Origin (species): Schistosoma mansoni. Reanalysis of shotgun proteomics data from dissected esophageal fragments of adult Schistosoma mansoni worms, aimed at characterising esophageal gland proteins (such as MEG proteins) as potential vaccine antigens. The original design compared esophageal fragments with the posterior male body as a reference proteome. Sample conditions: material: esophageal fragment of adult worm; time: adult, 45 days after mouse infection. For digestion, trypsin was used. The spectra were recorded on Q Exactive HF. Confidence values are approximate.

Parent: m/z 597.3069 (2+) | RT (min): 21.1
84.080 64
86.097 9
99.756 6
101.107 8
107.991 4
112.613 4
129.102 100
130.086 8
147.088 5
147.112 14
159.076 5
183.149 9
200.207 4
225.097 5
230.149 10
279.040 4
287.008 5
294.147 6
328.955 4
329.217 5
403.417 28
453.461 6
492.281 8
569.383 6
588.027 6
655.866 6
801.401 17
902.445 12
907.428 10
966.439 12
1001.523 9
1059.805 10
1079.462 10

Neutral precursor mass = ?
1192.599 Da, calculated as (m/z − 1.00728) × 2.

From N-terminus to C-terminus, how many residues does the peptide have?
The peptide has 10 residues.

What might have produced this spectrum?
KVEETDVVM(ox)K
Chance of being right: 99%

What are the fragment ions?
imm. K-NH3: 84.080
a1: 101.107
y1-H2O: 129.102
y1-NH3: 130.086
y1: 147.112
y2-CH4SO: 230.149
y2: 294.147
a3: 329.217
y4: 492.281
b7: 801.401
y8-CH4SO: 902.445
y8: 966.439

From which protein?
Dynein heavy chain, cytoplasmic (A0A3Q0KQP0), residues 3878 to 3887; number of other genes with the same peptide: 1.